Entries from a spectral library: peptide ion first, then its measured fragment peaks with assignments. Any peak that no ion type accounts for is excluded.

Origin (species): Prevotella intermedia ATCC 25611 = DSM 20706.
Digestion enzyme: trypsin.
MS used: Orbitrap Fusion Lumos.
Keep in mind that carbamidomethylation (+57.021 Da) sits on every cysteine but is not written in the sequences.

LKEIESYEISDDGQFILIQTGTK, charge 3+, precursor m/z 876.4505
-----
{120.08, 61} "immonium F",
{129.10, 77} "y1-H2O",
{130.09, 23} "y1-NH3",
{136.08, 69} "immonium Y",
{147.11, 38} "y1",
{186.09, 15} "internal GQ",
{199.18, 13} "internal IL-CO",
{201.12, 22} "internal IS",
{215.14, 31} "internal EI-CO",
{227.17, 15} "internal IL",
{233.16, 33} "internal FI-CO",
{242.15, 15} "internal IQ",
{242.19, 11} "b2",
{243.13, 15} "internal EI",
{261.16, 16} "internal FI",
{305.18, 14} "y3",
{318.09, 11} "internal SDD",
{371.23, 13} "b3",
{406.23, 39} "y4",
{534.29, 26} "y5",
{613.36, 16} "b5",
{647.37, 50} "y6",
{760.46, 100} "y7",
{863.45, 12} "b7",
{873.54, 61} "y8",
{992.49, 32} "b8",
{1020.61, 37} "y9",
{1105.58, 25} "b9"
-----
Conf.: 99%

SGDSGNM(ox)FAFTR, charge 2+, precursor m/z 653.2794
-----
{145.06, 37} "b2",
{260.09, 74} "b3",
{276.17, 35} "y2",
{347.12, 38} "b4",
{423.23, 80} "y3",
{494.27, 81} "y4",
{641.34, 100} "y5",
{788.37, 55} "y6"
-----
Conf.: 99%